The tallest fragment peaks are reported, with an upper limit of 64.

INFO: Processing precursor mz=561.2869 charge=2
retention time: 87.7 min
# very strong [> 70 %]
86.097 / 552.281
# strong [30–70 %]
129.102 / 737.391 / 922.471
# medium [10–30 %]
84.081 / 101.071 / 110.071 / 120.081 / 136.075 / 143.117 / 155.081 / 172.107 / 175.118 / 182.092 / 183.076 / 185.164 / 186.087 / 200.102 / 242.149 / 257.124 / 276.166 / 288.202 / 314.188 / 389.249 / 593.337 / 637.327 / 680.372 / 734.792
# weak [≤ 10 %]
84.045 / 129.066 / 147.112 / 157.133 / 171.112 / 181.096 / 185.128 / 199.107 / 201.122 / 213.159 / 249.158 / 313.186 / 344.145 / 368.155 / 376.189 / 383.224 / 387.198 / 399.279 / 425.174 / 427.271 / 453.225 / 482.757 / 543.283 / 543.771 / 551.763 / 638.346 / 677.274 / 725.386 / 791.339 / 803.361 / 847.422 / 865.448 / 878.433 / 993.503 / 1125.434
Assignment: QAGQGSGFITR
Confidence: 99%
Elemental formula: C47H76N16O16 | Calculated monoisotopic mass: 1120.5625 Da | Mass error: -2.9 ppm | Explained intensity: 56% | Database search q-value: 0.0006 | Measured neutral mass: 1120.559 Da | Residues the ladder does not order: G7-F8
Annotation: y1 at 175.118 | y2 at 276.166 | y3 at 389.249 | y5 at 593.337 | y6 at 680.372 | y7 at 737.391 | y8 at 865.448 | y9 at 922.471 | y10 at 993.503 | b2 at 200.102 | b3 at 257.124 | y9-NH3²⁺ at 453.225 | b2-H2O at 182.092 | b2-NH3 at 183.076 | b4-NH3 at 368.155 | b5-NH3 at 425.174 | a1 at 101.071 | a2 at 172.107 | prec-H2O²⁺ at 552.281 | internal AG at 129.066 | internal GQ at 186.087 | imm Q-NH3 at 84.045 | imm L/I at 86.097 | imm F at 120.081

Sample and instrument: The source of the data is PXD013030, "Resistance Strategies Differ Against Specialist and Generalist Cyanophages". The sample: organism: Synechococcus; treatment: cyanophage infection. Proteins were cut into peptides with trypsin. Acquisition: HCD on Q Exactive.